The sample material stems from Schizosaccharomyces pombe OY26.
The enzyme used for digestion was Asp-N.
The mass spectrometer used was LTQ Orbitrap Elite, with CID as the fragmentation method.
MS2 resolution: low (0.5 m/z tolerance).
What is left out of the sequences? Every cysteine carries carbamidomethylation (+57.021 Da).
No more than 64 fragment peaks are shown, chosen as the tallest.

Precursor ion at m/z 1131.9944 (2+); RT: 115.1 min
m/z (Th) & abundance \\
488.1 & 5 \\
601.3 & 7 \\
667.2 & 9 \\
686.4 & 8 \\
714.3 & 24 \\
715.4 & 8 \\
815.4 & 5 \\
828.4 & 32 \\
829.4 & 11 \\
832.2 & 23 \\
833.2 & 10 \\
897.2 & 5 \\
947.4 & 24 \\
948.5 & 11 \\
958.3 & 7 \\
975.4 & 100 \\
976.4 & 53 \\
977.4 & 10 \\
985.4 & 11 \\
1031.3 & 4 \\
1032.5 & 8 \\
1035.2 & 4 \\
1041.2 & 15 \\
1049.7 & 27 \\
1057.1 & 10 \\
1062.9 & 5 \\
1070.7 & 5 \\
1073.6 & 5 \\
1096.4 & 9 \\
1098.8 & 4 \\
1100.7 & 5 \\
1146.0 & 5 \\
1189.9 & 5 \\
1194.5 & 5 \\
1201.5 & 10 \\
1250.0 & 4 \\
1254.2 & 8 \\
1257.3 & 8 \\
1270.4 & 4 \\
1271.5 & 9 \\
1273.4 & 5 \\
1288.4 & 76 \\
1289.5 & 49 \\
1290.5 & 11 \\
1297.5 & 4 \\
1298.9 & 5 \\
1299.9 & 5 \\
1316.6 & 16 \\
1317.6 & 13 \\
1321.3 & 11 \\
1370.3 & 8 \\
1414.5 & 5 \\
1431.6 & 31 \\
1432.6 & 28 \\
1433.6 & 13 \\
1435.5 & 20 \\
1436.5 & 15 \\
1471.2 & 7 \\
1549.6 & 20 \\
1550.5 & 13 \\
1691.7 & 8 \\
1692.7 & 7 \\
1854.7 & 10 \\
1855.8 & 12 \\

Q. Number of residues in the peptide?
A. It contains 18 residues.

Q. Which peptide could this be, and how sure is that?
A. DSERIINFPEDDPYYNEF [confident]

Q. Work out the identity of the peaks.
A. 488.1 -> b4, 601.3 -> b5, 686.4 -> a6, 714.3 -> b6, 715.4 -> b6 M+1, 815.4 -> y6-NH3, 828.4 -> b7, 829.4 -> b7 M+1, 832.2 -> y6, 833.2 -> y6 M+1, 947.4 -> y7 or a8, 958.3 -> b8-NH3, 975.4 -> b8, 976.4 -> b8 M+1, 1201.5 -> b10, 1270.4 -> y10-H2O, 1271.5 -> y10-NH3, 1288.4 -> y10, 1289.5 -> y10 M+1, 1316.6 -> b11, 1317.6 -> b11 M+1, 1414.5 -> b12-NH3, 1431.6 -> b12, 1432.6 -> b12 M+1, 1435.5 -> y11, 1436.5 -> y11 M+1, 1549.6 -> y12, 1550.5 -> y12 M+1, 1691.7 -> b14, 1692.7 -> b14 M+1, 1854.7 -> b15, 1855.8 -> b15 M+1

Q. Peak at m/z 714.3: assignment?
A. For m/z 714.3, the assignment is b6: the first 6 residues (DSERII), charge 1+.